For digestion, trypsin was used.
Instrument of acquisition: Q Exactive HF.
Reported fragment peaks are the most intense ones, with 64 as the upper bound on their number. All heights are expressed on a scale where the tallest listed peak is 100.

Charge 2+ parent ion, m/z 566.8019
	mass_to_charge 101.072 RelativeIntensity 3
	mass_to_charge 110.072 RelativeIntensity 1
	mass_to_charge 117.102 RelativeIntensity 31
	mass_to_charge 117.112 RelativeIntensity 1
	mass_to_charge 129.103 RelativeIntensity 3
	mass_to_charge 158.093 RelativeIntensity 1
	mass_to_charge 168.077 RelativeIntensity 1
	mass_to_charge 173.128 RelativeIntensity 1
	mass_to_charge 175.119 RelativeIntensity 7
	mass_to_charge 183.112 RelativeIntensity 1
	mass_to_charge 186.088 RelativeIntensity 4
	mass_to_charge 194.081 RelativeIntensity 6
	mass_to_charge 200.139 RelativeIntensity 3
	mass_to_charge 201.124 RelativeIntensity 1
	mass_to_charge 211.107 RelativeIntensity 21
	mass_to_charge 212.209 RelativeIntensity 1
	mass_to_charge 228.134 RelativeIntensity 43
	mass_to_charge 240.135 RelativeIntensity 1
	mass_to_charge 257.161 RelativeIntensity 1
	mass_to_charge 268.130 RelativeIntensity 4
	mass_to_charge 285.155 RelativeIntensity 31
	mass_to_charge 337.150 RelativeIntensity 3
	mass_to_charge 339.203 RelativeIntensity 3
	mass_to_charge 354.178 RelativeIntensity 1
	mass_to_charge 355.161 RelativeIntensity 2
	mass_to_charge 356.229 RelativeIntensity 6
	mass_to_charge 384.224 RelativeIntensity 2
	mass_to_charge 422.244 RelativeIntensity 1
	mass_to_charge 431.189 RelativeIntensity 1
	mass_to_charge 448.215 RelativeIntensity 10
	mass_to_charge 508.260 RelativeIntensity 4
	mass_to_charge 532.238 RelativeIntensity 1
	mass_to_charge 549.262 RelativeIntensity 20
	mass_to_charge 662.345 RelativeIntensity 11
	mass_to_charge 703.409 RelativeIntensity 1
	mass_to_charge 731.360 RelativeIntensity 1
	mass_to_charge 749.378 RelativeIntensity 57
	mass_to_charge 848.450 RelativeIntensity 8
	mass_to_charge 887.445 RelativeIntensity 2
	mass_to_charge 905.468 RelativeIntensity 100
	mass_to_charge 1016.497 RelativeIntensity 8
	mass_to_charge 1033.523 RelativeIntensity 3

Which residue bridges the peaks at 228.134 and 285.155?
A difference of 57.021 is observed; it matches glycine (G), residue mass 57.021.

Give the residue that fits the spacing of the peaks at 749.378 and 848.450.
The residue mass of valine (V) is 99.068, which matches the gap of 99.072.

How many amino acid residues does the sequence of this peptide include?
The peptide is 11 residues long.

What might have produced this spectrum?
1. VQGVSLTGSER (prob. 0.99)

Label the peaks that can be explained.
y9 (905.468) | y7 (749.378) | b2 (228.134) | b3 (285.155) | b2-NH3 (211.107) | y5 (549.262) | y6 (662.345) | y4 (448.215) | y10-NH3 (1016.497) | y8 (848.450) | y1 (175.119) | a4 (356.229) | y10-H2O++ (508.260) | b3-NH3 (268.130) | int(QG) (186.088) | a2 (200.139) | y10 (1033.523) | immonium Q (101.072) | b4 (384.224) | a3 (257.161) | int(SL-CO) (173.128) | y5-NH3 (532.238) | y4-NH3 (431.189) | int(SL) (201.124) | int(SL-H2O) (183.112) | y1-NH3 (158.093)